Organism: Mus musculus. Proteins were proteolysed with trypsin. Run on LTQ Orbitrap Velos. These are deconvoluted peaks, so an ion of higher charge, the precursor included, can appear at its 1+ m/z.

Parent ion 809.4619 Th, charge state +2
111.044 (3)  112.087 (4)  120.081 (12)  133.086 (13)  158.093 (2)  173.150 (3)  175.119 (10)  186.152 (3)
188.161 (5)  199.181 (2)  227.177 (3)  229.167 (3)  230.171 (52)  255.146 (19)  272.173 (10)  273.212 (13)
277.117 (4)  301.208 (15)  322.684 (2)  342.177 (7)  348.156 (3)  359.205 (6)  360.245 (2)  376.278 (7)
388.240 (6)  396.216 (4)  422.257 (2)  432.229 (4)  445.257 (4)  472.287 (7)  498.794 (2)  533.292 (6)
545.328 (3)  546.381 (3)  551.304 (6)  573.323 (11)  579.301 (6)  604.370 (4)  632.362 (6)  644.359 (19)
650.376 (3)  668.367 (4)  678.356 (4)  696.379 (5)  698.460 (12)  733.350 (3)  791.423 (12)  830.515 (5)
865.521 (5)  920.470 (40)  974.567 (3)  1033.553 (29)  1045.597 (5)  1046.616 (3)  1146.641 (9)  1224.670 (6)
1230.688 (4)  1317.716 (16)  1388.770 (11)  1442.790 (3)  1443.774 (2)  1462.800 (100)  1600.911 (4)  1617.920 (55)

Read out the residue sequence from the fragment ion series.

The precursor appears at m/z 809.4619 with charge 2+; its neutral mass is 1616.909 Da.

y ladder (C-terminus first), start = water + proton (19.018):
y1 175.119: +156.101 = R
y2 272.173: +97.054 = P
y3 359.205: +87.032 = S
y4 472.287: +113.082 = L/I
y6 698.460: +226.173 = a mass that would fit L/I + L/I
y8 974.567: +276.107 = a mass that would fit E + F
y9 1045.597: +71.030 = A
y11 1230.688: +185.091 = a mass that would fit A + N, or G + Q
y12 1317.716: +87.028 = S
MH+ - last y ion: 300.20 = A with the terminal +229.16

With a proton (1.007) as the starting point, the b ladder from the N-terminus reads:
b1 301.208: +300.201 = A with the terminal +229.16
b2 388.240: +87.032 = S
b3 445.257: +57.017 = G
b4 573.323: +128.066 = Q
b5 644.359: +71.036 = A
b6 791.423: +147.064 = F
b7 920.470: +129.047 = E
b8 1033.553: +113.083 = L/I
b9 1146.641: +113.088 = L/I

Calculated mass 1616.909 Da; matched peptide [+229.1629]-ASGQAFELILSPR. Telling L from I takes more than these masses.

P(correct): 99%
Explained peaks: imm. R-NH3 112.087, imm. F 120.081, y1-NH3 158.093, y1 175.119, int. LI-CO 199.181, int. LI 227.177, intact tag 230.171, y2-NH3 255.146, y2 272.173, a1 273.212, int. FE 277.117, b1 301.208, y3-NH3 342.177, int. AFE 348.156, y3 359.205, a2 360.245, b2 388.240, b3 445.257, y4 472.287, a4 545.328, b4 573.323, b5 644.359, y6 698.460, b6 791.423, b7 920.470, y8 974.567, b8 1033.553, y9 1045.597, b9 1146.641, y11 1230.688, y12 1317.716, prec 1617.920